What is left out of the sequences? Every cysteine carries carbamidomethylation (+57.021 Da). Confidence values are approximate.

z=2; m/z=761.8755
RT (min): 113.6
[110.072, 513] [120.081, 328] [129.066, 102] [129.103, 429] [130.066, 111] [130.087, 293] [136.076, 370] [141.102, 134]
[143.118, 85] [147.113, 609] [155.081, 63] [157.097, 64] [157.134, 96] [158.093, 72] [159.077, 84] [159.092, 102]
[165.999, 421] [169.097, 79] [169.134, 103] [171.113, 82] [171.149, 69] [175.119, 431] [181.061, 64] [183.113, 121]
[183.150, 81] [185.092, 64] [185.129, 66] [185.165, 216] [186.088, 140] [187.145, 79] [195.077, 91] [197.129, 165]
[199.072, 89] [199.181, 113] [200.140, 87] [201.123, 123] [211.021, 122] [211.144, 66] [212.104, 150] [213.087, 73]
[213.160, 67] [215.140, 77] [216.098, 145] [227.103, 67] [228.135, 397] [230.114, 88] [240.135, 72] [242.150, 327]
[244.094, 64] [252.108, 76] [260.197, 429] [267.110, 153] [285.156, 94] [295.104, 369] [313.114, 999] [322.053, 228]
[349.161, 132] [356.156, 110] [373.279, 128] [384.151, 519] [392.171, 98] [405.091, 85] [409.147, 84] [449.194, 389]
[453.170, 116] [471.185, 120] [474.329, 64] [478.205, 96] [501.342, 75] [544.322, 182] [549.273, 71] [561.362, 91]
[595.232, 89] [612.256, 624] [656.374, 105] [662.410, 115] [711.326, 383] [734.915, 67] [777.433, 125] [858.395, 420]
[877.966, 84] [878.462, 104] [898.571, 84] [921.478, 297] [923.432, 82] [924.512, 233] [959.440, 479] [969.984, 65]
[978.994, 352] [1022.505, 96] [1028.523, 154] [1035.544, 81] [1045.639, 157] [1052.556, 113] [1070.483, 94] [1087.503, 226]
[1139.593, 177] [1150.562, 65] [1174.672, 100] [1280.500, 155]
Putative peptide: (pyro)-QSNASQFDTSTILK 99%
Explained intensity: 32%; Bonds covered: 12 of 13; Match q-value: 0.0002; Protein: CUE domain-containing protein (CELE_Y71F9AL.9, Q9N4I3); Position in protein: 152-165; Species: Caenorhabditis elegans; Order taken from the database: Q1-S2
What each peak is:
147.11 → y1
260.20 → y2
373.28 → y3
474.33 → y4
561.36 → y5
662.41 → y6
777.43 → y7
924.51 → y8
1052.56 → y9
1139.59 → y10
199.07 → b2
313.11 → b3
384.15 → b4
471.19 → b5
129.10 → y1-H2O
130.09 → y1-NH3
1035.54 → y9-NH3
181.06 → b2-H2O
295.10 → b3-H2O
453.17 → b5-H2O
356.16 → a4
120.08 → Imm-F

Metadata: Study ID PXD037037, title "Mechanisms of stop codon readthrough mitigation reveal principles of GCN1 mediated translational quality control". The study's record names Caenorhabditis elegans and Homo sapiens. Cleavage enzyme: trypsin. Instrument used: Q Exactive HF. Fragmentation used: HCD.